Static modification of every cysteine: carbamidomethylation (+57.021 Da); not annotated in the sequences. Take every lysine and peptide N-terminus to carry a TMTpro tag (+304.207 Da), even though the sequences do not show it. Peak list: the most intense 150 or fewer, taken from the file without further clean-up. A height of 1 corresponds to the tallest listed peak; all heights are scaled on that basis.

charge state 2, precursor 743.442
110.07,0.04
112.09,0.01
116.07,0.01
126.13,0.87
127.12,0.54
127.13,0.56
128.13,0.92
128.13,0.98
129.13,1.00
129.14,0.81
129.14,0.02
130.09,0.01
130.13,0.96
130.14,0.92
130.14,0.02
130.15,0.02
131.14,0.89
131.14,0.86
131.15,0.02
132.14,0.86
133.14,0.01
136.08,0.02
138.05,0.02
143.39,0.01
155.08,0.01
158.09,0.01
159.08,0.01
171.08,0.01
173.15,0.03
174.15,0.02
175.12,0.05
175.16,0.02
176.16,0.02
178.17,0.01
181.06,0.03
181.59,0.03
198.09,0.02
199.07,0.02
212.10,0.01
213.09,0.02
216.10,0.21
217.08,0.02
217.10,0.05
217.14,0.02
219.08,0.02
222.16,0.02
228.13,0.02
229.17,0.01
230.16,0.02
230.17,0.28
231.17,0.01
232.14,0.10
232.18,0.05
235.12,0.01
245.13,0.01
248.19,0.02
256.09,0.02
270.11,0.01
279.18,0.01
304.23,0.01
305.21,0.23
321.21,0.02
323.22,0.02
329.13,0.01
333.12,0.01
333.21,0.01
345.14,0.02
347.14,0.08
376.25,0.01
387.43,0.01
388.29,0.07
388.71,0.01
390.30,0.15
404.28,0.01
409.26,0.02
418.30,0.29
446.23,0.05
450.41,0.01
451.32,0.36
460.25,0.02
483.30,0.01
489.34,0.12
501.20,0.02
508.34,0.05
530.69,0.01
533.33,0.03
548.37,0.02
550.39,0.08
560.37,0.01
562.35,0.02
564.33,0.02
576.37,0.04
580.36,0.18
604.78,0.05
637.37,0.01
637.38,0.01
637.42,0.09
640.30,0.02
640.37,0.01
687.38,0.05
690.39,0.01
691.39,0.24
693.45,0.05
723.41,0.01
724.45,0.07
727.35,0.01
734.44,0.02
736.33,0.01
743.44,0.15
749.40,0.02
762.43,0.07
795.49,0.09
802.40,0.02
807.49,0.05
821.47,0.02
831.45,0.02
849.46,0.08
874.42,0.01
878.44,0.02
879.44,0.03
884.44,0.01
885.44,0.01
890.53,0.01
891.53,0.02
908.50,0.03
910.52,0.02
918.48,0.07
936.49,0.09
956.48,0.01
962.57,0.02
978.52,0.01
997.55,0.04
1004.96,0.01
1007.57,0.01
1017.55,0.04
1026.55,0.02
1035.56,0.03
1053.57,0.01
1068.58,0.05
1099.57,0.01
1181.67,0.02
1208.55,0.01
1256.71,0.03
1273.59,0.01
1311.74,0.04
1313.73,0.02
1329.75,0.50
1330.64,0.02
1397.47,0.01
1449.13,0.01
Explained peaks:
reporter 129.13
reporter 128.13
reporter 130.13
reporter 130.14
reporter 128.13
reporter 131.14
reporter 126.13
reporter 131.14
reporter 132.14
reporter 129.14
reporter 127.13
reporter 127.12
y1 451.32
b1 418.30
b4 691.39
cleaved tag 305.21
a1 390.30
parent^2 743.44
b2 489.34
y5 795.49
b7 936.49
y3 637.42
b6 849.46
y2 550.39
b5 762.43
b7-18 918.48
y4 724.45
y8 1068.58
b8-18 1017.55
y7 997.55
b3 576.37
b8 1035.56
a7 908.50
a3 548.37
y6 910.52
reporter 130.14
a6 821.47
reporter 129.14
reporter 131.15
reporter 130.15
int. ASDA 345.14
parent-18^2 734.44
b6-18 831.45
a8 1007.57
reporter 133.14
Proposed peptides:
  LASDASSVK (almost certain)
Modifications: only the fixed ones
Molecular formula: C52[13C]14H114N12[15N]4O21
Intensity explained: 79%
Protein match: ATP-dependent translocase ABCB1 (Abcb1b, P06795)

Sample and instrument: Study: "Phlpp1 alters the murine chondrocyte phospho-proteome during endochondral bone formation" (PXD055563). Sample: Mus musculus. Experimental condition: material: chondrocytes; extract: total protein (unenriched); fraction: 07. For digestion, trypsin was used. Mass spectrometer used: Orbitrap Fusion Lumos.